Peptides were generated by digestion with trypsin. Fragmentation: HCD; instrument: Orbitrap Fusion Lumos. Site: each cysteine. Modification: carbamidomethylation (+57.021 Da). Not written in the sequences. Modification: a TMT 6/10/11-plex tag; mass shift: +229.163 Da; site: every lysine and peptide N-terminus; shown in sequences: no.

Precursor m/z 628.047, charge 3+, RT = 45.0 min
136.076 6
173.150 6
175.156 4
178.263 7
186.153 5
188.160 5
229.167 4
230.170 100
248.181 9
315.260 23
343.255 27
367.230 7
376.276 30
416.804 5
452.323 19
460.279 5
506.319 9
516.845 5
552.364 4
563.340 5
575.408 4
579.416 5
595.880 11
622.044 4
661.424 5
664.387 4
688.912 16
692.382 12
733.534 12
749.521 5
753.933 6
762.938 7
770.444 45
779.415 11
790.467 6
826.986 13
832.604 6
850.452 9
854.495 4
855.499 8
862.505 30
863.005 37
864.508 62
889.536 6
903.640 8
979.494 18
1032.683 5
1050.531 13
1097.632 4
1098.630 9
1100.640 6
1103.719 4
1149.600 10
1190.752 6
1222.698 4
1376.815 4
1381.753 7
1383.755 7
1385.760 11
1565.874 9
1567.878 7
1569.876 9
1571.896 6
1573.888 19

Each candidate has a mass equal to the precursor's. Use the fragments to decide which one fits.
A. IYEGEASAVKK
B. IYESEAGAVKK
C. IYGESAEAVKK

Choose C, IYGESAEAVKK.

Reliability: very high
Marked peaks: y1 at 376.276, y2 at 733.534, y3 at 832.604, y3^2 at 416.804, y4 at 903.640, y4^2 at 452.323, y5 at 1032.683, y5^2 at 516.845, y6 at 1103.719, y6^2 at 552.364, y7 at 1190.752, y7^2 at 595.880, y9 at 1376.815, y9^2 at 688.912, y10^2 at 770.444, b1 at 343.255, b2 at 506.319, b3 at 563.340, b4 at 692.382, b5 at 779.415, b6 at 850.452, b7 at 979.494, b8 at 1050.531, b9 at 1149.600, b10^2 at 753.933, a1 at 315.260, a4 at 664.387, precursor-18^3 at 622.044, imm Y at 136.076, whole tag at 230.170